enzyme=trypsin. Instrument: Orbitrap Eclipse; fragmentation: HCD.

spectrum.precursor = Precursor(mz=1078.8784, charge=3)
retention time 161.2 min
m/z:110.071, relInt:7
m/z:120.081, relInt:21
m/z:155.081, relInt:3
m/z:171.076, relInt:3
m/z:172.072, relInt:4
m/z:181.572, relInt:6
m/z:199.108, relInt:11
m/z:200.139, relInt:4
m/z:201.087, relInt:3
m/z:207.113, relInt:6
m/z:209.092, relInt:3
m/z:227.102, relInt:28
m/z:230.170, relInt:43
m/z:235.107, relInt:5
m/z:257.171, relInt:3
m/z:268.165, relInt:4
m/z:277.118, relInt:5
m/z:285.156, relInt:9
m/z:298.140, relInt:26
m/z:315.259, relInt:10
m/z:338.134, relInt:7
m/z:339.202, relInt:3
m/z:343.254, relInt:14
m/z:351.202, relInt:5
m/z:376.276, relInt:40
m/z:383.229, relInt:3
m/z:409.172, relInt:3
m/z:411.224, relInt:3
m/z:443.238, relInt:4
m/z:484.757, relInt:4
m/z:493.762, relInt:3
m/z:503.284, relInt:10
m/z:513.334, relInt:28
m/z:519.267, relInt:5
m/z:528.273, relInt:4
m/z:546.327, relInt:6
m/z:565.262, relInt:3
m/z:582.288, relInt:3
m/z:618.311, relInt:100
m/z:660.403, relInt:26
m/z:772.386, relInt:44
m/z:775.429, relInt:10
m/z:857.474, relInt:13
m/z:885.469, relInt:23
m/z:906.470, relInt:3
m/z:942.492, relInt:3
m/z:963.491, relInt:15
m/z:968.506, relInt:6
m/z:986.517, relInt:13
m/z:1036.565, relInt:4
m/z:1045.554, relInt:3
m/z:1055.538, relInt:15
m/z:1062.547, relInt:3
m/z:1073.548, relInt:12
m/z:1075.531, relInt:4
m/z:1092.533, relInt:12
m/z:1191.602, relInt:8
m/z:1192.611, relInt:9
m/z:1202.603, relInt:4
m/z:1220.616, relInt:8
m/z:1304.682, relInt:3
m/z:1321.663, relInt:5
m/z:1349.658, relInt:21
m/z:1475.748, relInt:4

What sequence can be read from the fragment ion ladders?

The precursor ion at m/z 1078.8784 carries charge 3+, so its neutral mass is 3233.613 Da.

y ions, from the C-terminus, starting at water plus a proton (19.018):
y1 376.276: +357.258 = K(+229.16)
y2 513.334: +137.058 = H
y3 660.403: +147.069 = F
y4 775.429: +115.026 = D
y5 906.470: +131.041 = M
y6 963.491: +57.021 = G
y7 1092.533: +129.042 = E
y8 1191.602: +99.069 = V
y9 1304.682: +113.080 = L/I
y11 1475.748: +171.066 = tentatively G + N, order unknown
Between the last y ion and the whole peptide (MH+): 1758.87 = residues left unassigned

b series, reading in from the N-terminus, initial value a proton (1.007):
b1 343.254: +342.247 = L/I with the terminal +229.16
b2 503.284: +160.030 = C(+57.02)
b3 618.311: +115.027 = D
b5 772.386: +154.075 = tentatively G + P, order unknown
b6 885.469: +113.083 = L/I
b7 986.517: +101.048 = T
b8 1073.548: +87.031 = S
b9 1220.616: +147.068 = F
b10 1349.658: +129.042 = E

From b 1349.658, y 1475.748 and the neutral mass: 410.22 = residues left unassigned

Combined: [TMT6plex]-LC[Carbamidomethyl]D[154.075 Da]LTSFE[410.22 Da][171.066 Da]LVEGMDFHK[TMT6plex]. These steps give only the mass of each gap. I and L are not distinguished.

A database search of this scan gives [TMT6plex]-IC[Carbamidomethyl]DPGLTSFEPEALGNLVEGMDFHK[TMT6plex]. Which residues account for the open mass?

154.075 Da is PG, whose residues add up to 154.074.
410.22 Da is PEAL, whose residues add up to 410.217.
171.066 Da is GN, whose residues add up to 171.064.
The peptide's calculated mass is 3233.614 Da.

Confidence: confident
Assigned peaks: immonium H (110.071), immonium F (120.081), PG internal (155.081), GN internal (172.072), EP-28 internal (199.108), EA internal (201.087), SF-28 internal (207.113), EP-18 internal (209.092), EP internal (227.102), intact tag (230.170), SF internal (235.107), y2^2 (257.171), PGL internal (268.165), FE internal (277.118), LGN internal (285.156), PEA internal (298.140), a1 (315.259), b1 (343.254), y1 (376.276), PEAL internal (411.224), b2 (503.284), y2 (513.334), PEALGN internal (582.288), b3 (618.311), y3 (660.403), b5 (772.386), y4 (775.429), a6 (857.474), b6 (885.469), y5 (906.470), y6 (963.491), b7-18 (968.506), b7 (986.517), a8 (1045.554), b8-18 (1055.538), b8 (1073.548), y7 (1092.533), y8 (1191.602), y8 M+1 (1192.611), b9-18 (1202.603), b9 (1220.616), y9 (1304.682), a10 (1321.663), b10 (1349.658), y11 (1475.748)